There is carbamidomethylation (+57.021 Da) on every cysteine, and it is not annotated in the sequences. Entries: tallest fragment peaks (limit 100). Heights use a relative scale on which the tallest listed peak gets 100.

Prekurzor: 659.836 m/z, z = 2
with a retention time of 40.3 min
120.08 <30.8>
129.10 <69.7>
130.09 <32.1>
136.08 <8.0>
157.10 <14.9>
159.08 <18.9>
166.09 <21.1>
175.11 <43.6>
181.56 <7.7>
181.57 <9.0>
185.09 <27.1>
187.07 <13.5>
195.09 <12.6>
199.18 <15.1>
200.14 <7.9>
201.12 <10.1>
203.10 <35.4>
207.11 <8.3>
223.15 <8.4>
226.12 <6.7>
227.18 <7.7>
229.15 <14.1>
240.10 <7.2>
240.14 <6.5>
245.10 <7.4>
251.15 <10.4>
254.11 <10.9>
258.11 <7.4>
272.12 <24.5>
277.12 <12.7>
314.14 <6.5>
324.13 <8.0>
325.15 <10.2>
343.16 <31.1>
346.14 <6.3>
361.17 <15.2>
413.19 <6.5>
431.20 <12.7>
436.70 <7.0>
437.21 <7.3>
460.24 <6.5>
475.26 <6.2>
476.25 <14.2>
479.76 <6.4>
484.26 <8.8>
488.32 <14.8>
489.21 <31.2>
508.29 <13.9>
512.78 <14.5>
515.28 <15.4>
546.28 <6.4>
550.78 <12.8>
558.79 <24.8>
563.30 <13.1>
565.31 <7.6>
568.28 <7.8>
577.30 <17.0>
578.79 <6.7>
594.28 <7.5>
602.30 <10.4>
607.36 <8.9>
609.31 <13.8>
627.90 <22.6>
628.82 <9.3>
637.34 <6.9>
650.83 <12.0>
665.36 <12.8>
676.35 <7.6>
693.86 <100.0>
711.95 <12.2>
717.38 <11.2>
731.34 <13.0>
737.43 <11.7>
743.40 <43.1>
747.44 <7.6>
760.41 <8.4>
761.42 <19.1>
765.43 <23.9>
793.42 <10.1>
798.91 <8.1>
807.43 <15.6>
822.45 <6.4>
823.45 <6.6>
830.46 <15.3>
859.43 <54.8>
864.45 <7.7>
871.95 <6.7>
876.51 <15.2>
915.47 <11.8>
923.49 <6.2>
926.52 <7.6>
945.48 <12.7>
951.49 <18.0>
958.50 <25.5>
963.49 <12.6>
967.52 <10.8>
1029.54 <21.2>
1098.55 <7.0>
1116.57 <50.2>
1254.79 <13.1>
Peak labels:
y7 859.43
y10 1116.57
a2 175.11
b2 203.10
y4 489.21
b4-18 343.16
imm(F) 120.08
b2-18 185.09
y8 958.50
y10^2 558.79
b3-18 272.12
y9 1029.54
y1 166.09
int. SA 159.08
b11^2 577.30
y9^2 515.28
b8 830.46
b4 361.17
b10^2 512.78
int. KELH 508.29
y11^2 609.31
int. GE 187.07
y6 731.34
y2-18 277.12
int. HG 195.09
precursor-18^2 650.83
b7 717.38
b9 967.52
int. LH 251.15
y5 602.30
b9^2 484.26
int. LH-28 223.15
int. HGE 324.13
b11-18^2 568.28
int. ELHG 437.21
y10-18 1098.55
b5 460.24
y8^2 479.76
b9-18^2 475.26
Best hit: TTSAVKELHGEF
How sure: confident, 99%
Modifications: none; Elemental formula: C58H91N15O20; Share of listed intensity explained: 46%; Backbone bonds with an ion: 11 of 11; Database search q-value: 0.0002; Protein match: Neuronal membrane glycoprotein M6-b (GPM6B, Q13491); Residues: 112-123; Observed mass: 1317.657 Da; Order not fixed by the main ion series: none

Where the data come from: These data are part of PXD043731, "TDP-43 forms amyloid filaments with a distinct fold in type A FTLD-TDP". The analysed material came from Homo sapiens. The peptides come from proteins digested with chymotrypsin. Precursors were fragmented using HCD; instrument: Orbitrap Eclipse.